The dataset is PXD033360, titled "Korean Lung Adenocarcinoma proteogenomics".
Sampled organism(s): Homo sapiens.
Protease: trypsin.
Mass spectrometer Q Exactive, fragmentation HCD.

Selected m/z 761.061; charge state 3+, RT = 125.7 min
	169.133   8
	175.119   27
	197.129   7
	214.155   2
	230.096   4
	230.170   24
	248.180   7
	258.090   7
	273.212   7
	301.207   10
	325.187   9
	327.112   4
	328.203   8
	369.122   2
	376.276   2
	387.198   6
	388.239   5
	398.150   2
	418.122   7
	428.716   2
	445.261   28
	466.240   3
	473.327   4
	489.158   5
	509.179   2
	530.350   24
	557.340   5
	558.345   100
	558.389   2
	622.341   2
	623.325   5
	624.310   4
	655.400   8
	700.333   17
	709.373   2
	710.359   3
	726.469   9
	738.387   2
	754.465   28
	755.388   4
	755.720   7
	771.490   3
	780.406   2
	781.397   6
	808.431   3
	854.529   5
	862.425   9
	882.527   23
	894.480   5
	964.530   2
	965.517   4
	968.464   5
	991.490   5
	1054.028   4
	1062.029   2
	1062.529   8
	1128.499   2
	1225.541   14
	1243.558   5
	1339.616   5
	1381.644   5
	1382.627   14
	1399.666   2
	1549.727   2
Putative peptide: (tmt)-ASGLPVQPC(cam)C(cam)ALASPRPDR
Confidence: 99%
Modified residues: a TMT 6/10/11-plex tag on the N-terminus, carbamidomethylation on C9 and carbamidomethylation on C10
Monoisotopic mass: 2280.1670 Da
Intensity explained: 81%
Cleavages seen: 9 of 18
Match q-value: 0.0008
Protein: Protein mono-ADP-ribosyltransferase PARP10 (PARP10, Q53GL7)
Taxon: Homo sapiens
Neutral mass: 2280.161 Da
Order not fixed by the main ion series: P8-R16, P17-D18
Ion assignments: 169.133 = int(PV-CO); 175.119 = y1; 197.129 = int(PV); 230.096 = int(PC(cam)-CO); 230.170 = whole tag; 258.090 = int(PC(cam)); 273.212 = a1; 301.207 = b1; 325.187 = int(PVQ); 387.198 = y3; 388.239 = b2; 418.122 = int(PC(cam)C(cam)); 445.261 = b3; 466.240 = int(PRPD); 489.158 = int(PC(cam)C(cam)A); 530.350 = a4; 558.345 = b4; 622.341 = y5-H2O; 623.325 = y5-NH3; 655.400 = b5; 700.333 = y12²⁺; 709.373 = y6-H2O; 710.359 = y6-NH3; 726.469 = a6; 754.465 = b6; 755.388 = prec-NH3³⁺; 755.720 = prec-NH3³⁺ 13C; 780.406 = y7-H2O; 781.397 = y7-NH3; 854.529 = a7; 862.425 = y15²⁺; 882.527 = b7; 894.480 = y8-NH3; 964.530 = y9-H2O; 965.517 = y9-NH3; 1054.028 = b18²⁺; 1381.644 = y12-H2O; 1382.627 = y12-NH3; 1399.666 = y12